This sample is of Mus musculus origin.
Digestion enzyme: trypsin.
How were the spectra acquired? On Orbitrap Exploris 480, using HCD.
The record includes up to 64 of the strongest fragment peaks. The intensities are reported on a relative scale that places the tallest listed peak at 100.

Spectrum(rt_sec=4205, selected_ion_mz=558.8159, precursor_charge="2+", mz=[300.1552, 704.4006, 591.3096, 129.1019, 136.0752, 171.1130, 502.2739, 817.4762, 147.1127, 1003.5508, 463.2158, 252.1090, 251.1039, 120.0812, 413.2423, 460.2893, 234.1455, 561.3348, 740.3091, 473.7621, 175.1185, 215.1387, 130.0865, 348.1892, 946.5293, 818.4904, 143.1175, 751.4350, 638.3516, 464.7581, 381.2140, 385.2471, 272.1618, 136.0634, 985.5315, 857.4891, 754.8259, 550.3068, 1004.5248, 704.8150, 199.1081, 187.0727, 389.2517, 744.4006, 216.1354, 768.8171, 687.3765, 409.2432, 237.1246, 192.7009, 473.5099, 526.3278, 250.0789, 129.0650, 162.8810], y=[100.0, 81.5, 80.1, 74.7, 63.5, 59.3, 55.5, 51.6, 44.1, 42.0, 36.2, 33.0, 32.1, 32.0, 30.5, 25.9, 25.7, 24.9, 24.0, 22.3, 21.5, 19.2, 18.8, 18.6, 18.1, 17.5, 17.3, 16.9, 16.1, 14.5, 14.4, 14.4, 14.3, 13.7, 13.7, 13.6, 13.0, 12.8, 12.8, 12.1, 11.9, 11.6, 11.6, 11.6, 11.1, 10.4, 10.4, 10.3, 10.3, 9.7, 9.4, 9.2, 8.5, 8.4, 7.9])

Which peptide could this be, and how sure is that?
1) LGELLKDNSK (confident)

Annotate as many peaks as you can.
147.1127,y1
234.1455,y2
348.1892,y3
463.2158,y4
591.3096,y5
704.4006,y6
817.4762,y7
409.2432,y7++
946.5293,y8
473.7621,y8++
1003.5508,y9
502.2739,y9++
171.1130,b2
300.1552,b3
413.2423,b4
526.3278,b5
129.1019,y1-H2O
130.0865,y1-NH3
216.1354,y2-H2O
687.3765,y6-NH3
464.7581,y8-H2O++
985.5315,y9-H2O
751.4350,b7-H2O
143.1175,a2
272.1618,a3
385.2471,a4
550.3068,precursor-NH3++
187.0727,int. GE

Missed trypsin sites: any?
Missed after K6; count 1.

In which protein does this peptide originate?
Transaldolase (Taldo1, Q93092), residues 260 to 269.

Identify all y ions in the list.
y1, y2, y3, y4, y5, y6, y7, y8 and y9.

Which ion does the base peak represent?
The ion b3 gives the peak at m/z 300.1552; it corresponds to the first 3 residues (LGE), charge 1+.